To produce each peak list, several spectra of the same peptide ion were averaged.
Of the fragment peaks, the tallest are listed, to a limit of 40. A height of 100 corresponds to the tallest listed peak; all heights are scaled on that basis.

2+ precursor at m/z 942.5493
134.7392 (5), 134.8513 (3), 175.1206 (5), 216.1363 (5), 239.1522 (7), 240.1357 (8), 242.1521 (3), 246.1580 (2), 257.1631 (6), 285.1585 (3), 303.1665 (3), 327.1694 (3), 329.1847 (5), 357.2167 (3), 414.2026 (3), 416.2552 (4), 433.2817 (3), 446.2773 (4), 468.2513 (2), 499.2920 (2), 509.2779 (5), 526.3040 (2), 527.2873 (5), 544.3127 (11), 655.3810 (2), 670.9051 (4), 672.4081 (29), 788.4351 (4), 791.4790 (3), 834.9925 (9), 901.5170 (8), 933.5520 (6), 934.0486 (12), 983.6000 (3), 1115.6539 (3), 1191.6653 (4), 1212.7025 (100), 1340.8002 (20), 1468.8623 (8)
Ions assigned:
175.12,y1
246.16,y2
446.28,y4
788.44,y7
901.52,y8
1115.65,y10
1212.70,y11
1340.80,y12
670.91,y12(2+)
1468.86,y13
791.48,y14(2+)
834.99,y15(2+)
216.14,b2
303.17,b3
416.26,b4
544.31,b5
672.41,b6
983.60,b9
499.29,y9-17(2+)
285.16,b3-18
526.30,b5-18
527.29,b5-17
933.55,precursor-18(2+)
934.05,precursor-17(2+)
242.15,int(LQ)
257.16,int(QK)
329.18,int(SLQ)
Putative peptide: SKSLQKPTILNVETVAR - 0.99
Formula: C82H146N24O26 | Calculated mass: 1883.0840 Da | Matched intensity: 85% | Cleavages seen: 11 of 16 | From protein: ADP compounds hydrolase NudE (nudE, P45799) | Order not shown by the fragments: S1-K2, T8-I9, N11-E13, T14-V15

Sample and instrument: The sample analysed here came from Escherichia coli. Fragmentation was carried out by HCD.